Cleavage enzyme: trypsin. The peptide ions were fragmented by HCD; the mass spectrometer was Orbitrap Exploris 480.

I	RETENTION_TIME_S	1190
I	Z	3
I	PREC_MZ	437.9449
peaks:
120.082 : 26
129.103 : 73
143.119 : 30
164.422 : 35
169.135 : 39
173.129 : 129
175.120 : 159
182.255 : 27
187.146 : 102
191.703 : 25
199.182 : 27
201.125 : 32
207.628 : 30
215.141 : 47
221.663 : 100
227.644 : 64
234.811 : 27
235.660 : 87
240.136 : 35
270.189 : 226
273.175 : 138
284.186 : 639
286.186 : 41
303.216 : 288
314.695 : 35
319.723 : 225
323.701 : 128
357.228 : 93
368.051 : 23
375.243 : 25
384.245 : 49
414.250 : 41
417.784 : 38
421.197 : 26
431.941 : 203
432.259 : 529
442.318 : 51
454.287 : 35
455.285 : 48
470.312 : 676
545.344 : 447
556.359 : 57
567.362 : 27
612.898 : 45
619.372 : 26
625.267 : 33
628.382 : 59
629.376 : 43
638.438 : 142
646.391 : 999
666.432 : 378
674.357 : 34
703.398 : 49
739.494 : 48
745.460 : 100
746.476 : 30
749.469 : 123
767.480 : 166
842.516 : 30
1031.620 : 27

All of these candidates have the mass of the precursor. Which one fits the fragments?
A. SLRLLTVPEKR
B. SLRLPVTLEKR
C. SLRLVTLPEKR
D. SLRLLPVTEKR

B, that is, SLRLPVTLEKR.

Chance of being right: 0.99
Interpreted peaks:
- 173.129: a2
- 175.120: y1
- 187.146: TL-CO internal
- 201.125: b2
- 207.628: y3-H2O 2+
- 215.141: TL internal
- 235.660: b4 2+
- 273.175: y4 2+
- 284.186: b5 2+
- 286.186: y2-NH3
- 303.216: y2
- 314.695: y5-H2O 2+
- 323.701: y5 2+
- 357.228: b3
- 375.243: b7-H2O 2+
- 384.245: b7 2+
- 414.250: y3-H2O
- 431.941: precursor-H2O 3+
- 432.259: y3
- 442.318: a4
- 470.312: b4
- 545.344: y4
- 556.359: y9 2+
- 567.362: b5
- 612.898: y10 2+
- 628.382: y5-H2O
- 638.438: a6
- 646.391: y5
- 666.432: b6
- 745.460: y6
- 749.469: b7-H2O
- 767.480: b7
- 842.516: y7